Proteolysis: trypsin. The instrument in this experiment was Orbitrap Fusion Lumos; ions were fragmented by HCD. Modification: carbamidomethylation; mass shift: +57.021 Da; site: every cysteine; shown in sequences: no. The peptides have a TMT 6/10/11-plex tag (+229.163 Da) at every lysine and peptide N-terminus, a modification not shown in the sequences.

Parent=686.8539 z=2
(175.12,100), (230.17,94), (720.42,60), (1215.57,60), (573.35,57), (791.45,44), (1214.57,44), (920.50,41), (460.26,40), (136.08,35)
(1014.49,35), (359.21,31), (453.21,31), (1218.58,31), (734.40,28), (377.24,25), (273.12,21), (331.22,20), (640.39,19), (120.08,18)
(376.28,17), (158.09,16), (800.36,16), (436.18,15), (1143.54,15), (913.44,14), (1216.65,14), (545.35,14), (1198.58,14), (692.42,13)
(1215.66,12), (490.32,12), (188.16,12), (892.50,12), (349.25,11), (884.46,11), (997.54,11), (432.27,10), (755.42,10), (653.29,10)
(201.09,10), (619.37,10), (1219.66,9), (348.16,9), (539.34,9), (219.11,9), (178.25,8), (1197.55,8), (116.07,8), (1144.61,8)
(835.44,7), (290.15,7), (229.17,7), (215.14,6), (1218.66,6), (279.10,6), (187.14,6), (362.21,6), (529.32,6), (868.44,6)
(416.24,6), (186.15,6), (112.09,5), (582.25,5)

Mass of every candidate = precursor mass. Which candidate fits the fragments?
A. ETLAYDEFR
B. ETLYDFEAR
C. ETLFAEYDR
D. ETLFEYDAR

Answer C: ETLFAEYDR. Matches (b and y ions) = 8 for A, 8 for B, 15 for C and 10 for D.

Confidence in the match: near certain
Ion assignments: 112.09 -> imm. R-NH3; 120.08 -> imm. F; 136.08 -> imm. Y; 158.09 -> y1-NH3; 175.12 -> y1; 187.14 -> internal TL-CO; 201.09 -> internal AE; 215.14 -> internal TL; 219.11 -> internal FA; 230.17 -> cleaved tag; 273.12 -> y2-NH3; 279.10 -> internal YD; 290.15 -> y2; 331.22 -> a1; 348.16 -> internal FAE; 359.21 -> b1; 362.21 -> internal TLF; 432.27 -> a2; 436.18 -> y3-NH3; 453.21 -> y3; 460.26 -> b2; 545.35 -> a3; 573.35 -> b3; 582.25 -> y4; 653.29 -> y5; 692.42 -> a4; 720.42 -> b4; 791.45 -> b5; 800.36 -> y6; 892.50 -> a6; 913.44 -> y7; 920.50 -> b6; 1014.49 -> y8; 1198.58 -> b8